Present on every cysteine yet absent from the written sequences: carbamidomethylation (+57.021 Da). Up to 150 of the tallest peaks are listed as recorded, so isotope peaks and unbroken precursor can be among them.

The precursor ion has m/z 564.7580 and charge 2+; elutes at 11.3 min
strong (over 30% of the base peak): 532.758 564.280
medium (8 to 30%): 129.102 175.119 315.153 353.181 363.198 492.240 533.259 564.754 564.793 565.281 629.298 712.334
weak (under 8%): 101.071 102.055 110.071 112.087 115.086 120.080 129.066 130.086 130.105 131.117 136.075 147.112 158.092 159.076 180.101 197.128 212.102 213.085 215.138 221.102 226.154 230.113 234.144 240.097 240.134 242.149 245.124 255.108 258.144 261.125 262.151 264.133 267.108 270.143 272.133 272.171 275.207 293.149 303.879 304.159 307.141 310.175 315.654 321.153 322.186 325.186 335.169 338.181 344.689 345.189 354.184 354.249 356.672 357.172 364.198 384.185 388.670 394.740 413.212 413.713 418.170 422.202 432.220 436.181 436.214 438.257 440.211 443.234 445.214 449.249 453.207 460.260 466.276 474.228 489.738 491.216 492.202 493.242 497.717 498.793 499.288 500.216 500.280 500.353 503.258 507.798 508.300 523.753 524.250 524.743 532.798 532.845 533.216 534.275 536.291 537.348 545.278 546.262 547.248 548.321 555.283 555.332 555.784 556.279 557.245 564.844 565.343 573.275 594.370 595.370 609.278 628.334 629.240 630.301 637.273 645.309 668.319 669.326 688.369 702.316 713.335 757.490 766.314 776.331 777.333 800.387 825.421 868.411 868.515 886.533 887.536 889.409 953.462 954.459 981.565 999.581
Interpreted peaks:
175.119 y1
262.151 y2
363.198 y3
492.240 y4
629.298 y5
315.153 y5(2+)
776.331 y6
388.670 y6(2+)
889.409 y7
445.214 y7(2+)
240.097 b2
353.181 b3
500.216 b4
637.273 b5
766.314 b6
158.092 y1-NH3
245.124 y2-NH3
345.189 y3-H2O
474.228 y4-H2O
712.334 y6-CH4SO
356.672 y6-CH4SO(2+)
825.421 y7-CH4SO
413.212 y7-CH4SO(2+)
335.169 b3-H2O
573.275 b5-CH4SO
702.316 b6-CH4SO
212.102 a2
325.186 a3
609.278 a5
532.758 precursor-CH4SO(2+)
564.754 precursor(2+)
101.071 Imm-Q
102.055 Imm-E
110.071 Imm-H
112.087 Imm-R-NH3
315.654 y5(2+) M+1
354.184 b3 M+1
357.172 y6-CH4SO(2+) M+1
364.198 y3 M+1
413.713 y7-CH4SO(2+) M+1
493.242 y4 M+1
630.301 y5 M+1
713.335 y6-CH4SO M+1
777.333 y6 M+1
First choice: (pyro)-QQLM(ox)HETSR, 99%
Molecular formula: C45H73N15O17S | Mass error: -1.3 ppm | Intensity explained: 41% | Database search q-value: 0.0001 | From protein: Coiled-coil domain-containing protein 90B, mitochondrial (CCDC90B, Q9GZT6) | Residues: 153-161 | Species: Homo sapiens | Neutral mass: 1127.501 Da | Residues the ladder does not order: Q1-Q2

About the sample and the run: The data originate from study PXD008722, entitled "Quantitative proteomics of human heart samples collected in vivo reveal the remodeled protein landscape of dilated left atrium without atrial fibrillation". The material is from Homo sapiens. Conditions of this sample: material: right atrium biopsy; clinical group: mitral valve regurgitation; fraction: 2. Protein cleavage by trypsin. The measurements used Q Exactive as the mass spectrometer and HCD for fragmentation.